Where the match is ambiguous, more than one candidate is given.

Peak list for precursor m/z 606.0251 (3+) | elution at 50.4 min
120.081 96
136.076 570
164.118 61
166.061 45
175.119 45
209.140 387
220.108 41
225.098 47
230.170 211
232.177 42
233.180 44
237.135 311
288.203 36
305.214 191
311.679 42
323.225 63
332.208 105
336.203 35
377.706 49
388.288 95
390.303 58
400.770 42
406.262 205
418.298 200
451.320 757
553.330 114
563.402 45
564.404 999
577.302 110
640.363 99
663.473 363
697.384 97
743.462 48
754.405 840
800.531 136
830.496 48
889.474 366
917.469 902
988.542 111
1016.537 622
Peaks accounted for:
451.320 y1 +K[+304.2071]
564.404 y2 +L
663.473 y3 +V
800.531 y4 +H
400.770 y4(2+)
406.262 b1 +[+304.2071]-T
553.330 b2 +F
640.363 b3 +S
697.384 b4 +G
754.405 b5 +G
917.469 b6 +Y
1016.537 b7 +V
577.302 b8(2+) +H
889.474 a6
988.542 a7
209.140 int VH-CO
237.135 int VH
336.203 int VHV
120.081 Imm-F
136.076 Imm-Y
305.214 intact tag
Potential peptides:
1) [+304.2071]-TFSGGYVHVLK[+304.2071]	99%
PTMs: a TMTpro tag on the N-terminus and a TMTpro tag on K11
Molecular formula: C73[13C]14H136N16[15N]4O21
Monoisotopic mass: 1815.0540 Da
Matched intensity: 85%
Protein's organism: Rattus norvegicus
Observed mass: 1815.053 Da
Stretches of unproven order: none

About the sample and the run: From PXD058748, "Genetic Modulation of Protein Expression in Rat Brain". In terms of species, the sample is from Rattus norvegicus. The sample: material: whole brain. Digestion of the proteins employed trypsin. Note that the data were acquired on Orbitrap Fusion with HCD fragmentation.